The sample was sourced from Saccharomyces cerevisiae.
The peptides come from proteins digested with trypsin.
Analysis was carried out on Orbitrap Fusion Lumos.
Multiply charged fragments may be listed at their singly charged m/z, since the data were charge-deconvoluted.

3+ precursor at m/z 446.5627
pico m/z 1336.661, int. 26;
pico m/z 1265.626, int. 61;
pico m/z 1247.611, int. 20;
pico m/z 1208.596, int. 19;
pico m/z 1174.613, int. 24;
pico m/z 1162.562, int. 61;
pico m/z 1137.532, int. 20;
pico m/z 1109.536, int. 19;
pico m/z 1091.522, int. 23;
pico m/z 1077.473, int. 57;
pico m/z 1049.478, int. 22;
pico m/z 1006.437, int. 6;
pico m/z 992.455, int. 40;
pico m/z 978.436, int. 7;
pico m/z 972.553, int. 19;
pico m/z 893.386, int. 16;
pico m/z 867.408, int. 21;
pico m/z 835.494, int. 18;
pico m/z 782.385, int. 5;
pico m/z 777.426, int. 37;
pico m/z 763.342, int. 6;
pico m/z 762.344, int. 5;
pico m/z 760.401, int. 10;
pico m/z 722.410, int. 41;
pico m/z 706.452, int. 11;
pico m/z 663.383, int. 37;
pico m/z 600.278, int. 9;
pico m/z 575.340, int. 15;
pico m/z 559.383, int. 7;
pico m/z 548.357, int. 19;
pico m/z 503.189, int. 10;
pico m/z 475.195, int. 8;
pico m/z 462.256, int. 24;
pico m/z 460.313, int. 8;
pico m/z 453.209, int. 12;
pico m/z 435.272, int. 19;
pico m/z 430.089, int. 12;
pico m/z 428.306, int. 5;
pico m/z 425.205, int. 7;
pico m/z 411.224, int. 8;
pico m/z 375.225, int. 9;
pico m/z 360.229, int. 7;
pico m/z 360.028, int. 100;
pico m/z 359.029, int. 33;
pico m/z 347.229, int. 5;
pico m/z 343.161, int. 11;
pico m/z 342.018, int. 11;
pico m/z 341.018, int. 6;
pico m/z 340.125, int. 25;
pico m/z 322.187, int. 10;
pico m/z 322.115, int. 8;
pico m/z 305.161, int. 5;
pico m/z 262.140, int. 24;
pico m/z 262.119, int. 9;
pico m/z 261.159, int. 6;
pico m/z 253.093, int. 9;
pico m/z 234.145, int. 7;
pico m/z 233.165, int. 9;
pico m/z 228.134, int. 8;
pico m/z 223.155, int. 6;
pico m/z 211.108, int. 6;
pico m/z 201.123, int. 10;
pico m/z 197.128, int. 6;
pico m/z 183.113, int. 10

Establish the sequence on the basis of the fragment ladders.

With a charge of 3+, the precursor at m/z 446.5627 amounts to 1336.666 Da as a neutral molecule.

y-ion series, C-terminus onward, starting at 19.018 (water plus a proton):
y2 262.140: +243.122 = a gap, perhaps D + K, or R + S
y3 375.225: +113.085 = L/I
y4 462.256: +87.031 = S
y5 575.340: +113.084 = L/I
y6 722.410: +147.070 = F
y7 835.494: +113.084 = L/I
y8 972.553: +137.059 = H
y10 1174.613: +202.060 = a gap, perhaps A + M, or C + V, or D + S
Remaining mass between the last y ion and MH+: 163.06 = Y

Start at 1.007 (a proton) and follow the b series from the N-terminus:
b(n) 503.189: +502.182 = residues left unassigned
b(n) 763.342: +260.153 = a gap, perhaps F + L/I

From these steps alone: Y<gap 202.060>HLFLSL<gap 243.122>. Any L could be I.

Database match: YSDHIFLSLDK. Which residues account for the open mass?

202.060 = SD (calculated 202.059)
243.122 = DK (calculated 243.122)
Its calculated mass is 1336.666 Da, and the precursor gives 1336.666.

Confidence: high, 99%
Interpreted peaks: 262.140 y2 | 375.225 y3 | 462.256 y4 | 575.340 y5 | 722.410 y6 | 835.494 y7 | 972.553 y8 | 1174.613 y10 | 503.189 b4 | 763.342 b6 | 475.195 a4